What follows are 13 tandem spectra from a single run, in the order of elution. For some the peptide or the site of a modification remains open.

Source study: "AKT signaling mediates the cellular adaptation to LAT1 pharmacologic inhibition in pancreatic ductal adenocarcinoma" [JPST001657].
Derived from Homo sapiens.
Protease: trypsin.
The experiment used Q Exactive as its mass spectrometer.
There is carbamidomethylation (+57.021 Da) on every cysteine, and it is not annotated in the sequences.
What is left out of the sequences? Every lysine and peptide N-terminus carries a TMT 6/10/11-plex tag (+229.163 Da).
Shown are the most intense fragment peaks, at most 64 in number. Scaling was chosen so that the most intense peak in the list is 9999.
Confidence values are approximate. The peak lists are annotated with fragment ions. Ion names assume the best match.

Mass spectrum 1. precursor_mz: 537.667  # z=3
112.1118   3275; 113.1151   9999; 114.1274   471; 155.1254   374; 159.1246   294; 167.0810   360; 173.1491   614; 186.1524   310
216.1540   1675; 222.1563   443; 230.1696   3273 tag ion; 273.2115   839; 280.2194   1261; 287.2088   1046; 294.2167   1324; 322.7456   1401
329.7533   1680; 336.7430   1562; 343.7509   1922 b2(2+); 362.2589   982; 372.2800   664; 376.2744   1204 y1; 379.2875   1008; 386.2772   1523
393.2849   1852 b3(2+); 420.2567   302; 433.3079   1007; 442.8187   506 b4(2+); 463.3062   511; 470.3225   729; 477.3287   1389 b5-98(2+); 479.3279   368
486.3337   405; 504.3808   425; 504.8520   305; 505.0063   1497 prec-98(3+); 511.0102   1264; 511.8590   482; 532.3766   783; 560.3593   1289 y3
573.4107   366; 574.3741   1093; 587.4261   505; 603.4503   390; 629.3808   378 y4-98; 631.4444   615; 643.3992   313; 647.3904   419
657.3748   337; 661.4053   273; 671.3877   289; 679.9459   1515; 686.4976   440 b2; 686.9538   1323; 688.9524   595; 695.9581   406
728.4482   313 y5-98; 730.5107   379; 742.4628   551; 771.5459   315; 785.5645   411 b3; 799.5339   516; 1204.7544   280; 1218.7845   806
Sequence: VKVVS(ph)SPK (0.95)

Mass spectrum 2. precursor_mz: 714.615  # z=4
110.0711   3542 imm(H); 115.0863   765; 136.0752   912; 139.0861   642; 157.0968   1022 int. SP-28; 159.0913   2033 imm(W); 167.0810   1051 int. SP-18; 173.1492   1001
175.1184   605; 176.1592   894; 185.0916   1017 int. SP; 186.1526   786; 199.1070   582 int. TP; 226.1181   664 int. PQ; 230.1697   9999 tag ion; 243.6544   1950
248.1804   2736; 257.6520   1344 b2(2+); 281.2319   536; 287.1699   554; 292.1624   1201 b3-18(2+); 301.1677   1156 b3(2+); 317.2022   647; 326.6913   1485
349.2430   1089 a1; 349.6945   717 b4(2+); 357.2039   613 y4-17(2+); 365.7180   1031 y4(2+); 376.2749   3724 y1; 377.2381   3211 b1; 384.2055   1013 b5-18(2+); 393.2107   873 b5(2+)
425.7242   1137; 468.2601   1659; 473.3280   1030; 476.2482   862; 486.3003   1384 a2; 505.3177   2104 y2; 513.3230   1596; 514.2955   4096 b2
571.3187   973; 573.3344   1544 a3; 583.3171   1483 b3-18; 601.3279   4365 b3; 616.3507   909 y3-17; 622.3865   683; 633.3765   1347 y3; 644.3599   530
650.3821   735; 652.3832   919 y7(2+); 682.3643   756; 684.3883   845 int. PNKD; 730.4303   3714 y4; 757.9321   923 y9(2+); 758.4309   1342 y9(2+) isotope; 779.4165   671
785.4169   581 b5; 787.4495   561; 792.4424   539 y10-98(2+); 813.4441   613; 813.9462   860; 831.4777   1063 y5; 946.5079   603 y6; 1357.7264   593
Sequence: FHSPSTTWS(ph)PNKDTPQEK selected as M+1 (0.85) / FHSPST(ph)TWSPNKDTPQEK selected as M+1 (0.05)

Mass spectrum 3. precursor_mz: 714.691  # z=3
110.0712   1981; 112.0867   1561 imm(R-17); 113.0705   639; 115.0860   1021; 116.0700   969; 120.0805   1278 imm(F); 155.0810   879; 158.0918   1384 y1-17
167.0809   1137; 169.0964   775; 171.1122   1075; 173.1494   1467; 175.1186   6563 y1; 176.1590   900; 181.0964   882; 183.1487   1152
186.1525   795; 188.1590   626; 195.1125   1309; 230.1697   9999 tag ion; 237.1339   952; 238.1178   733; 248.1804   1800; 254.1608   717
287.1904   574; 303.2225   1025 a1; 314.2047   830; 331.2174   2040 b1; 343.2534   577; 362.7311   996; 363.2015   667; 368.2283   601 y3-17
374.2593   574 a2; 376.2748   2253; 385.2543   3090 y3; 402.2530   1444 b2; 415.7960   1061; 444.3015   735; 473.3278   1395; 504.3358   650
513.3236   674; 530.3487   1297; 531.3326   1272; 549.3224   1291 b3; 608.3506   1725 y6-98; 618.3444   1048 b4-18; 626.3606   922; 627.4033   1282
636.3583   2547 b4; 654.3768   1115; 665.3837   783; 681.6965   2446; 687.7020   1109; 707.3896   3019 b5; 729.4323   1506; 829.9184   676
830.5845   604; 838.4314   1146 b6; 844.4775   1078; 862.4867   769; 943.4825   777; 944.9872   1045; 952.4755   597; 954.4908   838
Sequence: TAFSAMTQNPRPGS(ph)PLR selected as M+2 (0.65) / TAFSAMT(ph)QNPRPGSPLR selected as M+2 (0.30)

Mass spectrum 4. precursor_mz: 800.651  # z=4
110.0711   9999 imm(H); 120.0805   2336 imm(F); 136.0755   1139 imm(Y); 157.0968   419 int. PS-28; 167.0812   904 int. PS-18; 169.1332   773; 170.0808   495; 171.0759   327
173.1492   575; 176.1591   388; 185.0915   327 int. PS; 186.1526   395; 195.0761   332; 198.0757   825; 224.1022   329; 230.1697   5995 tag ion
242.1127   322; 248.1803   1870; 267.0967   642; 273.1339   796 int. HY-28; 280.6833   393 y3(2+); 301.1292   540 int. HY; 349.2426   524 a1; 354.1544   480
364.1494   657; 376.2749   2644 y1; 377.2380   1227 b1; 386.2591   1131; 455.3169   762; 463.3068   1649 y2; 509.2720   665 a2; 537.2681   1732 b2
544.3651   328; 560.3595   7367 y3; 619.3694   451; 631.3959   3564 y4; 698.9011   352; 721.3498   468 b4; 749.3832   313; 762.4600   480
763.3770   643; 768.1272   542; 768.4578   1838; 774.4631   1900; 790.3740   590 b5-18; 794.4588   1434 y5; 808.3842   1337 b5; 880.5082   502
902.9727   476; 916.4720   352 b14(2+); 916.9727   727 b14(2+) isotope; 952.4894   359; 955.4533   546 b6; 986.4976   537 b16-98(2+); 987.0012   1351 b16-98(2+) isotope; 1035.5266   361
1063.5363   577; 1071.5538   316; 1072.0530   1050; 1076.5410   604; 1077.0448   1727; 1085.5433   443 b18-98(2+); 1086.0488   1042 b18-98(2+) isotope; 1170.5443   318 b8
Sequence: FCPSSFQSPTRPPLAS(ph)PTHYAPSK selected as M+1 (0.85) / FCPSSFQSPT(ph)RPPLASPTHYAPSK selected as M+1 (0.05) / FCPSSFQSPTRPPLASPT(ph)HYAPSK selected as M+1 (0.05)

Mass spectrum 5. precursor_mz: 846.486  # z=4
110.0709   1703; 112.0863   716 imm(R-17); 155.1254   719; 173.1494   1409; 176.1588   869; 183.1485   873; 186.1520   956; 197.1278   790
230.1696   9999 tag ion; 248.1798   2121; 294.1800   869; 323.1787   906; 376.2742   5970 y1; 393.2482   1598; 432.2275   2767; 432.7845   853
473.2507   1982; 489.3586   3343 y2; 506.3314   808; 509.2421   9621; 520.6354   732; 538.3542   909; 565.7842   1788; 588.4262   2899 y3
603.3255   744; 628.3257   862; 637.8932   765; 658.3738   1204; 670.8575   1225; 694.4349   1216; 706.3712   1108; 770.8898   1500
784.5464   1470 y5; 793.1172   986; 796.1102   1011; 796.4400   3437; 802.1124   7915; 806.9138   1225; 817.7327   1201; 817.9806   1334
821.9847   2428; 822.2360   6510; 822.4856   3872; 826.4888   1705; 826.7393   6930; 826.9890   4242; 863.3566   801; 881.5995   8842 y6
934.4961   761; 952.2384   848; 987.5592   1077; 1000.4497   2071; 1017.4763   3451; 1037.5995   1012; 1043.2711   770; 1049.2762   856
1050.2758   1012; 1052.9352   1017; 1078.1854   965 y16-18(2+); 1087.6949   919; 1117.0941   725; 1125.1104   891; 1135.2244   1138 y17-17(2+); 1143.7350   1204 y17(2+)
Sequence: S(ph)NGREQDLPLAEAVRPKTPPVVIK selected as M+1 (0.50) / S(ph)N(deam)GREQDLPLAEAVRPKTPPVVIK (0.20) / SNGREQDLPLAEAVRPKT(ph)PPVVIK selected as M+1 (0.15)

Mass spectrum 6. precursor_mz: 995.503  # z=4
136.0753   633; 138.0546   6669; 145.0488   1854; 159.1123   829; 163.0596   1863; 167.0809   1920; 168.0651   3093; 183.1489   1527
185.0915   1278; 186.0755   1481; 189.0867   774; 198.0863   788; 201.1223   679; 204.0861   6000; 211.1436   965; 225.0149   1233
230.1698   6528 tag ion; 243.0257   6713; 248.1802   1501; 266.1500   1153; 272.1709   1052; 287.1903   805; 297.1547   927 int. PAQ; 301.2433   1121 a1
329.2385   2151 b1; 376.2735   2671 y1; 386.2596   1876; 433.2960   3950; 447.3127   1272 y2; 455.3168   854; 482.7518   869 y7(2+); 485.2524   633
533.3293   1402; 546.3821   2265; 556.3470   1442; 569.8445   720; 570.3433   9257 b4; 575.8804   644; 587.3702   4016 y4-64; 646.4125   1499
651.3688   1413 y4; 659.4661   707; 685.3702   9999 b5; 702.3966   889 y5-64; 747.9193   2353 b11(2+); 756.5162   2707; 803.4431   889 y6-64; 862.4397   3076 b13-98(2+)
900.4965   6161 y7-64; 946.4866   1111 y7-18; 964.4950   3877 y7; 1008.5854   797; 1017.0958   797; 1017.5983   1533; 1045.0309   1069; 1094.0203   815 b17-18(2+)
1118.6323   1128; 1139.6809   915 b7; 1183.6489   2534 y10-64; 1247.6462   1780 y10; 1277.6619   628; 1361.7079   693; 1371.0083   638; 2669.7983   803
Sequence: VSGPDPKPGSNCS(ph)PAQSVLSEVPSVPTN(deam)GM(ox)AK (0.90)

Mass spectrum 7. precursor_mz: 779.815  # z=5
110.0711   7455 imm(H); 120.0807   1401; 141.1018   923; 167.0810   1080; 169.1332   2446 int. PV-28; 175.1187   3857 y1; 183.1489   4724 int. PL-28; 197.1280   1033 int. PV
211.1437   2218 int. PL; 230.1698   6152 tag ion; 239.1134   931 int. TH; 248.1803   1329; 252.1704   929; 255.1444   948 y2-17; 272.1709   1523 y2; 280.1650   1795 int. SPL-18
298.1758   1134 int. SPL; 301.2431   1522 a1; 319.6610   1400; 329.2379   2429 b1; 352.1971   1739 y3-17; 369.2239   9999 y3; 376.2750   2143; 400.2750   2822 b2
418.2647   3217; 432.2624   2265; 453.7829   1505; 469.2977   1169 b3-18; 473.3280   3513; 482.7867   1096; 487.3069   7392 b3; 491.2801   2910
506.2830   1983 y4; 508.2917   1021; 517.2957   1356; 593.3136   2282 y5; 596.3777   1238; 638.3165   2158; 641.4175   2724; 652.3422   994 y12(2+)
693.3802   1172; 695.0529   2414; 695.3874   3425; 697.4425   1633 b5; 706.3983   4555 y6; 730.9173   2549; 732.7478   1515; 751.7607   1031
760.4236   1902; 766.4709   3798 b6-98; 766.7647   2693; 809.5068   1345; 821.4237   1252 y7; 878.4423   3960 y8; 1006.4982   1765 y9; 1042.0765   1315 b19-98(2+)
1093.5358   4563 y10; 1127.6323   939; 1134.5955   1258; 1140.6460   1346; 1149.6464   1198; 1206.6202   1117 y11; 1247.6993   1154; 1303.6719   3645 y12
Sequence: VASPLS(ph)PTSLTHTSRPPAALTPVPLSQGDLSHPPR selected as M+1 (0.95)
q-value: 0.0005

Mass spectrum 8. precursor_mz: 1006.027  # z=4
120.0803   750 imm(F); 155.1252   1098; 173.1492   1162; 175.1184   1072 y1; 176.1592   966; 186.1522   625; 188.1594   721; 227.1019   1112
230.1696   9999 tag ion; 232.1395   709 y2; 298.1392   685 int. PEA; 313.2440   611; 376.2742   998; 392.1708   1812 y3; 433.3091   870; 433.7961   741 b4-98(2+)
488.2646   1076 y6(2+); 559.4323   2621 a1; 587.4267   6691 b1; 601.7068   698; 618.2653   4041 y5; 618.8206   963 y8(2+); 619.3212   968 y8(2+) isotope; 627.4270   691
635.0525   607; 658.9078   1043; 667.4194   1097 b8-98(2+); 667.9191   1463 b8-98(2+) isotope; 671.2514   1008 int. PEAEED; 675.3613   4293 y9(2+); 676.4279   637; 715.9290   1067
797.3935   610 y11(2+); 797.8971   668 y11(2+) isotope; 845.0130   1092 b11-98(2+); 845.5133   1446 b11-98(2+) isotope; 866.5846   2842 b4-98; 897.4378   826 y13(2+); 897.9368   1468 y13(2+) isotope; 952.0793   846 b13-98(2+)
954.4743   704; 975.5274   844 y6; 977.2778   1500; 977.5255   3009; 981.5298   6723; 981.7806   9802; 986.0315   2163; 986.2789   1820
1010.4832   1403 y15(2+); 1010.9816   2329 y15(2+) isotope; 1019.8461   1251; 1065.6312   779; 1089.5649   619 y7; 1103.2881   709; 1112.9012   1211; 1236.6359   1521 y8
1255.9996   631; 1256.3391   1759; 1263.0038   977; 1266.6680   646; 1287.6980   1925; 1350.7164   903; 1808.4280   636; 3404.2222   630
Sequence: KPLS(ph)PVRDNIQLTPEAEEDIFNKPECGR selected as M+1 (0.90)
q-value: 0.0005

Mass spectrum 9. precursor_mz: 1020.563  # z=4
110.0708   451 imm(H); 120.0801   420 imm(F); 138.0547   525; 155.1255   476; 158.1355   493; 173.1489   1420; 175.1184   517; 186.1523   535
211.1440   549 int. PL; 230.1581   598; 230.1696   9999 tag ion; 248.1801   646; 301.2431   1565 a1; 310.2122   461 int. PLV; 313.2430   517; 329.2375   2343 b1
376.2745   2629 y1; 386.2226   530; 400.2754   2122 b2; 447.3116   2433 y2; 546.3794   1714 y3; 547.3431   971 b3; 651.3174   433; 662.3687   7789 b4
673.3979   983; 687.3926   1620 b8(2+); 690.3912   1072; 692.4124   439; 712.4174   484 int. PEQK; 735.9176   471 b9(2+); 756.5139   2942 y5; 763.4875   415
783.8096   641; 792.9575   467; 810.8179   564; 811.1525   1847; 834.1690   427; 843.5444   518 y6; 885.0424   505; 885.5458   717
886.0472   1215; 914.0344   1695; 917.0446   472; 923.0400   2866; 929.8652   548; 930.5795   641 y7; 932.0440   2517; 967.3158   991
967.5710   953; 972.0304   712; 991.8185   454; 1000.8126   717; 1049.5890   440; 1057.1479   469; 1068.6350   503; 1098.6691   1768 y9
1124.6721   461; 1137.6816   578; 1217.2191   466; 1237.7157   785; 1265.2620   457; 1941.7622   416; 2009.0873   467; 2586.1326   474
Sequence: VAFDPEQKPLHGVLKT(ph)PTSS(ph)PASSPLVAK selected as M+1 (0.45) / VAFDPEQKPLHGVLKTPTS(ph)S(ph)PASSPLVAK selected as M+1 (0.20) / VAFDPEQKPLHGVLKTPT(ph)SS(ph)PASSPLVAK selected as M+1 (0.10) / VAFDPEQKPLHGVLKT(ph)PTS(ph)SPASSPLVAK selected as M+1 (0.10)

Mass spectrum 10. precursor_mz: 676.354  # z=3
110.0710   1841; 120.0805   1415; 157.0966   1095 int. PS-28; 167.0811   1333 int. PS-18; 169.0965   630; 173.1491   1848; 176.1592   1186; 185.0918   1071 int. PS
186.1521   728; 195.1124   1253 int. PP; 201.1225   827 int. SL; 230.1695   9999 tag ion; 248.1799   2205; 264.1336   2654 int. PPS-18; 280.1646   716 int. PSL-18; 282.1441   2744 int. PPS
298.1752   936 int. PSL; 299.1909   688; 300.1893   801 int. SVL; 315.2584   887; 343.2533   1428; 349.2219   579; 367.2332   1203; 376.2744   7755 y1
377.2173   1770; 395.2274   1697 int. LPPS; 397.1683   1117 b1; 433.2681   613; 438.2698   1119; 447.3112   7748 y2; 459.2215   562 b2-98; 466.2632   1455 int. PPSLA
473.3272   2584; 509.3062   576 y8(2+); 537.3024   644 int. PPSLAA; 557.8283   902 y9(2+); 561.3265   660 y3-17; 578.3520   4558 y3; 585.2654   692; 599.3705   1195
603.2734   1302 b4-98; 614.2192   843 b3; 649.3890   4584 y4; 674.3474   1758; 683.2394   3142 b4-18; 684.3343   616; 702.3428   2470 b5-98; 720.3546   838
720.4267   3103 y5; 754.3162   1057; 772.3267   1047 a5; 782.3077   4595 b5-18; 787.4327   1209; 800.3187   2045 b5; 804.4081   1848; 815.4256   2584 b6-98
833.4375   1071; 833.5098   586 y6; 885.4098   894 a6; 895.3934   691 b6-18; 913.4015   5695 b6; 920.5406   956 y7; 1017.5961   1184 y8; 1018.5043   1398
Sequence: S(ph)CGSVLPPSLAAMAK (0.99)
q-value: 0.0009

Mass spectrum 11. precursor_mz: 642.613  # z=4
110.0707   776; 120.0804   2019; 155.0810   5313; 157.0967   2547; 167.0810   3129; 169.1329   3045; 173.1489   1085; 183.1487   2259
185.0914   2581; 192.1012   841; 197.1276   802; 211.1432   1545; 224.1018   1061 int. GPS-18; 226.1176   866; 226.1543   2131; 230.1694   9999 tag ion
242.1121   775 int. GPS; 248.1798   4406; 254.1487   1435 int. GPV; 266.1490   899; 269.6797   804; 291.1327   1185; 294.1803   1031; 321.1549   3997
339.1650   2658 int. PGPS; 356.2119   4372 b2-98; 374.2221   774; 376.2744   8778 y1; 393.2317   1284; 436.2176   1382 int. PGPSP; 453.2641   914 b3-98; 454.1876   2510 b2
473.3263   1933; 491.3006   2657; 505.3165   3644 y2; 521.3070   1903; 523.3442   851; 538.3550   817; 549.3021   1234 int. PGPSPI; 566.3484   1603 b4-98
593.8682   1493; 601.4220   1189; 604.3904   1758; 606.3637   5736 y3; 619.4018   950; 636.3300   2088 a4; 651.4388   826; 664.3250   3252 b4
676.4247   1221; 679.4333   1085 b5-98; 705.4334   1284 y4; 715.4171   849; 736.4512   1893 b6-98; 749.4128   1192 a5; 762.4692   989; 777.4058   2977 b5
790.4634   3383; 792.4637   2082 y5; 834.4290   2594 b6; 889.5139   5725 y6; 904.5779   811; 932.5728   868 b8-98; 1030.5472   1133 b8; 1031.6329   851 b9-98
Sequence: GS(ph)PLLGPVVPGPSPIPSVTEK selected as M+1 (0.99)
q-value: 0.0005

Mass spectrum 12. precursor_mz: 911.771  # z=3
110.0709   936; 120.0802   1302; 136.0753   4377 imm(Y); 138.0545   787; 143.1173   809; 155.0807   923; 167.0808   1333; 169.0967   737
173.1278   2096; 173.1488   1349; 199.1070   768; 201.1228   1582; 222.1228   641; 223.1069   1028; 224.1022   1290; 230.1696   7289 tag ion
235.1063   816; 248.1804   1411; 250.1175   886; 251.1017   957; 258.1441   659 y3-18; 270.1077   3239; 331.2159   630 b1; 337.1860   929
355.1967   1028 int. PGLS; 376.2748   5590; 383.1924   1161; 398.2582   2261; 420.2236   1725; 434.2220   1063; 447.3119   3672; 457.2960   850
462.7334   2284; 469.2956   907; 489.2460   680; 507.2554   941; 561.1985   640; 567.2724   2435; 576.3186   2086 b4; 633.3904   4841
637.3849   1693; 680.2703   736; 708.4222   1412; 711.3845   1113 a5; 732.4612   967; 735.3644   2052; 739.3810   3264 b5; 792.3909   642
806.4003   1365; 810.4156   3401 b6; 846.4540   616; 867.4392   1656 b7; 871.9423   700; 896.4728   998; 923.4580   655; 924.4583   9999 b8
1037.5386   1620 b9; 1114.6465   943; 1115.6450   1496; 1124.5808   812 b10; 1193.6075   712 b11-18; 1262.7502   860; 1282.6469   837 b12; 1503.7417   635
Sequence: TTSGYAGGLSSAYGGLTS(ph)PGLSYSLG (0.55) / TTSGYAGGLSSAY(ph)GGLTSPGLSYSLG (0.10) / TTSGYAGGLSSAYGGLT(ph)SPGLSYSLG (0.10) / TTSGYAGGLSSAYGGLTSPGLSY(ph)SLG (0.05)

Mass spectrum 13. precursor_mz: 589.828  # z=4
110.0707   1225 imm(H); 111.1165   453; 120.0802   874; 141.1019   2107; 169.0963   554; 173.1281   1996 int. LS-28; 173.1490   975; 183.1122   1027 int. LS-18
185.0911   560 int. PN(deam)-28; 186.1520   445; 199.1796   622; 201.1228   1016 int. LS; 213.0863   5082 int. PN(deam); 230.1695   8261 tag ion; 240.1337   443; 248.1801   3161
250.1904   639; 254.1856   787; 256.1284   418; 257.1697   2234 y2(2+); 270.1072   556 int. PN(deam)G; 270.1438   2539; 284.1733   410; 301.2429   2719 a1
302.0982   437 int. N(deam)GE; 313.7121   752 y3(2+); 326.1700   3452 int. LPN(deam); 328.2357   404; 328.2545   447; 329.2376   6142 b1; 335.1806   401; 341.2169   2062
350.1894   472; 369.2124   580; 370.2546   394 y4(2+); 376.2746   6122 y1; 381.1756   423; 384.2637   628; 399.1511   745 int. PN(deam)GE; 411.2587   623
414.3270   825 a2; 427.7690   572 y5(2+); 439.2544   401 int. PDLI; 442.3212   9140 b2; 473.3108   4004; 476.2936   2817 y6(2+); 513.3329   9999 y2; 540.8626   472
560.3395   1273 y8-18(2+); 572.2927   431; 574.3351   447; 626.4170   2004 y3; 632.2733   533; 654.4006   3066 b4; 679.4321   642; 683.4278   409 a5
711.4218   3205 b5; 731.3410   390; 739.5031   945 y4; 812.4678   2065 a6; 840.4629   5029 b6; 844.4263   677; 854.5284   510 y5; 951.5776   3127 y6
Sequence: VLPN(deam)GEVS(ph)LSVPDLIHK (0.90)